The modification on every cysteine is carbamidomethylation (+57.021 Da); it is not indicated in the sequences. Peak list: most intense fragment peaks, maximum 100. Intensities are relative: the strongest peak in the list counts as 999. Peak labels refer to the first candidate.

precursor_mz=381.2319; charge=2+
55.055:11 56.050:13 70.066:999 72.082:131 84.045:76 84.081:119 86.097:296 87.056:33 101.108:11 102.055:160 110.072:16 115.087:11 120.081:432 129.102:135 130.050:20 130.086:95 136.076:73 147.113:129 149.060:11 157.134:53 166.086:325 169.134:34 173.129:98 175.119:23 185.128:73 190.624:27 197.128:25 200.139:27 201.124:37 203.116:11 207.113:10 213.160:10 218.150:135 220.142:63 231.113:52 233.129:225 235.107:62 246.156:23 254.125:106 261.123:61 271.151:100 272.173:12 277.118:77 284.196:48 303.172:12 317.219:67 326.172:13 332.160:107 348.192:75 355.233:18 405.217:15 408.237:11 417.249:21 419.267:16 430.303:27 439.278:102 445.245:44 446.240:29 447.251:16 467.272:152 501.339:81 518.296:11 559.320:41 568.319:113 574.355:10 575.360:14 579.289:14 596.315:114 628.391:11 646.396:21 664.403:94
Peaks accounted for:
y1 +K: 147.113
y2 +A: 218.150
y3 +V: 317.219
y4 +L: 430.303
y5 +A: 501.339
y6 +Y: 664.403
b2 +PY: 261.123
b3 +A: 332.160
b4 +L: 445.245
y1-H2O: 129.102
y1-NH3: 130.086
y2-H2O: 200.139
y2-NH3: 201.124
a2: 233.129
a4: 417.249
internal AL-CO: 157.134
internal AL: 185.128
internal YA-CO: 207.113
internal LV: 213.160
internal YA: 235.107
internal ALV: 284.196
internal YAL: 348.192
internal ALVA: 355.233
Imm-P: 70.066
Imm-V: 72.082
Imm-K-NH3: 84.081
Imm-L/I: 86.097
Imm-K: 101.108
Imm-Y: 136.076
Likeliest peptide: PYALVAK (99%)
Mods: none | Formula: C37H60N8O9 | Calculated mass: 760.4483 Da | Error: +1.2 ppm | Share of listed intensity explained: 57% | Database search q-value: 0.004 | Precursor neutral mass: 760.449 Da | Order taken from the database: none

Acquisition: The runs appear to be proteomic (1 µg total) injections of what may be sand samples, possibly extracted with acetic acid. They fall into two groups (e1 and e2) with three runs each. Protein digestion was performed with trypsin. Fragmentation used: HCD.